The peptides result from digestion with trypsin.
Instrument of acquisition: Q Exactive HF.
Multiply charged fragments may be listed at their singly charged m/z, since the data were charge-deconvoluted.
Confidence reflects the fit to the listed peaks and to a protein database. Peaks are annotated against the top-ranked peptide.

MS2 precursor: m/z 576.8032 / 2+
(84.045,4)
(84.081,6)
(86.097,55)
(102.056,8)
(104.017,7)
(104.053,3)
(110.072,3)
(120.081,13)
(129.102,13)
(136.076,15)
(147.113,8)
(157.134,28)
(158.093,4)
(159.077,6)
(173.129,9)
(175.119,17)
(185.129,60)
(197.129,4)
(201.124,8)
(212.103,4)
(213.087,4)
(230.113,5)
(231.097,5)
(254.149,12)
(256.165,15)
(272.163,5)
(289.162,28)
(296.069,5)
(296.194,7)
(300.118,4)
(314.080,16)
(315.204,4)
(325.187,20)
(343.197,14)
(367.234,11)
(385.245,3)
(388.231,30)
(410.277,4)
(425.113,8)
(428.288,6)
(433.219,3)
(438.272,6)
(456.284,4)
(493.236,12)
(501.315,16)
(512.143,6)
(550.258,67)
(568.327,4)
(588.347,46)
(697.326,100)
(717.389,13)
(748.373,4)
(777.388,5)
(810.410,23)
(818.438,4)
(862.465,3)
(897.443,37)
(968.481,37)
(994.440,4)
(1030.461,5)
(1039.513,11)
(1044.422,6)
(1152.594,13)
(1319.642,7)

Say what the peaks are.
175.119 = y_1 +R, 493.236 = y_5, 550.258 = y_6 +G, 697.326 = y_7 +F, 810.410 = y_8 +L, 897.443 = y_9 +S, 968.481 = y_10 +A, 1039.513 = y_11 +A, 185.129 = b_2 +LA, 256.165 = b_3 +A, 343.197 = b_4 +S, 456.284 = b_5 +L, 717.389 = b_8 +FGG, 158.093 = y_1-NH3, 325.187 = b_4-H2O, 438.272 = b_5-H2O, 157.134 = a_2, 315.204 = a_4, 428.288 = a_5, 1152.594 = p, 159.077 = int(AS), 173.129 = int(SL-CO), 201.124 = int(SL), 212.103 = int(AAS-H2O), 230.113 = int(AAS), 254.149 = int(ASL-H2O), 272.163 = int(ASL), 86.097 = immonium L/I, 120.081 = immonium F

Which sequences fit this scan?
LAASLFGGSSSR
Conf.: 0.99
Lower-ranked matches: none close

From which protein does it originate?
AP-4 complex subunit epsilon (At1g31730, Q8L7A9), residues 780 to 791; the same sequence is also encoded elsewhere (other genes: 2).

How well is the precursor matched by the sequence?
The error is -1.4 ppm relative to the theoretical m/z of 576.8040.

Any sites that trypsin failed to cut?
Missed cleavages: none.